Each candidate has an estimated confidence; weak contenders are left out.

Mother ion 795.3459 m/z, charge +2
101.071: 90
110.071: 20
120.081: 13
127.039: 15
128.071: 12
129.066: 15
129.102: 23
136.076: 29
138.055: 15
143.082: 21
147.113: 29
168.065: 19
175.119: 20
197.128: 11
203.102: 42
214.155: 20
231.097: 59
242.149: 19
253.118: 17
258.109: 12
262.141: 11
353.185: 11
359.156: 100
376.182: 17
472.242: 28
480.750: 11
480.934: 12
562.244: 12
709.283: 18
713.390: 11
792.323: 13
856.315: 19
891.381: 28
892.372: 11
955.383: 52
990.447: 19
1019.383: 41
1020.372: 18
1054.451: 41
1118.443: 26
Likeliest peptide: TEQIVYM[Oxidation]M[Oxidation]GENDK
Match confidence: 99%
Calculated monoisotopic mass: 1588.6749 Da
Precursor error: +1.5 ppm
Intensity explained: 70%
Cleavages seen: 10 of 12
Assigned peaks:
101.071: 90 (immonium Q)
110.071: 20 (none)
120.081: 13 (none)
127.039: 15 (none)
128.071: 12 (none)
129.066: 15 (none)
129.102: 23 (y1-H2O+)
136.076: 29 (immonium Y)
138.055: 15 (none)
143.082: 21 (none)
147.113: 29 (y1+)
168.065: 19 (none)
175.119: 20 (none)
197.128: 11 (none)
203.102: 42 (a2+)
214.155: 20 (internal QI-CO)
231.097: 59 (b2+)
242.149: 19 (internal QI)
253.118: 17 (none)
258.109: 12 (internal EQ)
262.141: 11 (y2+)
353.185: 11 (none)
359.156: 100 (b3+)
376.182: 17 (y3+)
472.242: 28 (b4+)
480.750: 11 (none)
480.934: 12 (none)
562.244: 12 (y5+)
709.283: 18 (y6+)
713.390: 11 (none)
792.323: 13 (y7-CH4SO+)
856.315: 19 (y7+)
891.381: 28 (none)
892.372: 11 (none)
955.383: 52 (y8-CH4SO+)
990.447: 19 (none)
1019.383: 41 (y8+)
1020.372: 18 (none)
1054.451: 41 (y9-CH4SO+)
1118.443: 26 (y9+)

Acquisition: Sample source (organism): Drosophila melanogaster. Enzyme used for proteolysis: trypsin. Tandem mass spectra were obtained on Q Exactive by means of HCD fragmentation.